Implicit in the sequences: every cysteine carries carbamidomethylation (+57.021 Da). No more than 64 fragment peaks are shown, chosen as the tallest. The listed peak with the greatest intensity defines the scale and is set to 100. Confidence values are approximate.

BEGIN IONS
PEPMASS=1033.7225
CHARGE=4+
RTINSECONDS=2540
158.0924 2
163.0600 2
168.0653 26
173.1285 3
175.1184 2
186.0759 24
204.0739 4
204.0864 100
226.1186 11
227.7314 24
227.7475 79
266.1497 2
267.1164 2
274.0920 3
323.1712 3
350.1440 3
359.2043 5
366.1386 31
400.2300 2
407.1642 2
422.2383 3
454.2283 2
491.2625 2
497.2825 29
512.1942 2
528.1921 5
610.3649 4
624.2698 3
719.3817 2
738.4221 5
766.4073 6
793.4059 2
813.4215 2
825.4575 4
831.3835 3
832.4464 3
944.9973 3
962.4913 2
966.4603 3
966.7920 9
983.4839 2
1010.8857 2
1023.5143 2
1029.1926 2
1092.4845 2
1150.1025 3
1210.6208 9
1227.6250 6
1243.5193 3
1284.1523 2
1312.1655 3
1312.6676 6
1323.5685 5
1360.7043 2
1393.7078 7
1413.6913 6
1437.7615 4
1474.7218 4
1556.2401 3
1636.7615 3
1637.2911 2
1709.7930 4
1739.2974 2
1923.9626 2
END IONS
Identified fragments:
- y1-17, 158.0924
- ox HexNAc-2H2O, 168.0653
- y1, 175.1184
- ox HexNAc-H2O, 186.0759
- ox HexNAc, 204.0864
- int. PAG, 226.1186
- int. PPA, 266.1497
- int. PPAG, 323.1712
- ox HexHexNAc, 366.1386
- y4, 400.2300
- b5, 454.2283
- y5, 497.2825
- ox HexHexNAcFuc, 512.1942
- ox Hex2HexNAc, 528.1921
- y6, 610.3649
- y8, 738.4221
- b8, 793.4059
- y9, 825.4575
- Y1(2+), 1210.6208
- Y2(2+), 1312.1655
- Y2(2+) iso1, 1312.6676
First choice: IGPGEPLELLCNVSGALPPAGR carrying about 1915 Da of N-glycan of unsettled composition, good, 90%

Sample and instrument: Enzymatic digestion was performed using trypsin. Method used for fragmentation: HCD.